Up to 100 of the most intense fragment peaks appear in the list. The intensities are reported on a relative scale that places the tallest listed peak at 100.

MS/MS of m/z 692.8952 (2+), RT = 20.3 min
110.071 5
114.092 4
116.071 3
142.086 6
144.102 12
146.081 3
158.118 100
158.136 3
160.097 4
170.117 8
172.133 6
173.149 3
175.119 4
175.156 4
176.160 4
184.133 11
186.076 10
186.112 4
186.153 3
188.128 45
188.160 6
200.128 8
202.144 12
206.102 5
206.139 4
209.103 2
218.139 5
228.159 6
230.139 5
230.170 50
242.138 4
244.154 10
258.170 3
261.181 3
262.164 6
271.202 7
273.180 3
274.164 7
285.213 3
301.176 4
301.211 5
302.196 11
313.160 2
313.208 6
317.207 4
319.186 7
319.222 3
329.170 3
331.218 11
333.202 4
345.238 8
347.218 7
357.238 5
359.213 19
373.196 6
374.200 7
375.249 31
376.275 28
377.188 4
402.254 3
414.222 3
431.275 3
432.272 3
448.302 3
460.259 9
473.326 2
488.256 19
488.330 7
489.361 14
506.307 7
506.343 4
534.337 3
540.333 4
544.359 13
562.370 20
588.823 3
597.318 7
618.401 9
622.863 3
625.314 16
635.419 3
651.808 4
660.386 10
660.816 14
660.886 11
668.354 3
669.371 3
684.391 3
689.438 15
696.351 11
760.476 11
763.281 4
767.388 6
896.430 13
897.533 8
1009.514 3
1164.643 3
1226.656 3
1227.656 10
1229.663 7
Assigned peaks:
- y1+ +K[TMT6plex], 376.275
- y2+ +L, 489.361
- y3+ +E, 618.401
- y4+ +A, 689.438
- y5+ +A, 760.476
- y6+ +H, 897.533
- b1+ +[TMT6plex]-E, 359.213
- b2+ +E, 488.256
- b3+ +H, 625.314
- b4+ +A, 696.351
- b5+ +A, 767.388
- b6+ +E, 896.430
- b7+ +L, 1009.514
- a1+, 331.218
- a2+, 460.259
- a3+, 597.318
- a4+, 668.354
- immonium H, 110.071
- tag ion, 230.170
Proposed peptide: [TMT6plex]-EEHAAELK[TMT6plex], very strong
PTMs: a TMT 6/10/11-plex tag on the N-terminus and a TMT 6/10/11-plex tag on K8 | Chemical formula: C55[13C]8H103N13[15N]2O19 | Calculated mass: 1383.7764 Da | Error: -0.4 ppm | Bond coverage: 7 of 7 | Source protein: GRIP1-associated protein 1 (Gripap1, Q8VD04) | Protein positions: 517-524 | Organism: Mus musculus | Neutral mass: 1383.776 Da

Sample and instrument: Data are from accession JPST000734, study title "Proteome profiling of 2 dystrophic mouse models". The analysed material came from Mus musculus. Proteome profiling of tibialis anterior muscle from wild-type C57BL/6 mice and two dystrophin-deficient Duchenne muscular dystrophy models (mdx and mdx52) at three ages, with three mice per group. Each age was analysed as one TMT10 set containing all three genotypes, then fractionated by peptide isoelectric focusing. Conditions of this sample: strain: C57BL/6 background; material: tibialis anterior muscle; health: mixed: healthy and Duchenne muscular dystrophy models; multiplexed genotypes: wild type, mdx, mdx52 (3 mice each); fraction: IEF fraction 58. enzyme=trypsin. The mass spectrometer used was Q Exactive, with HCD as the fragmentation method.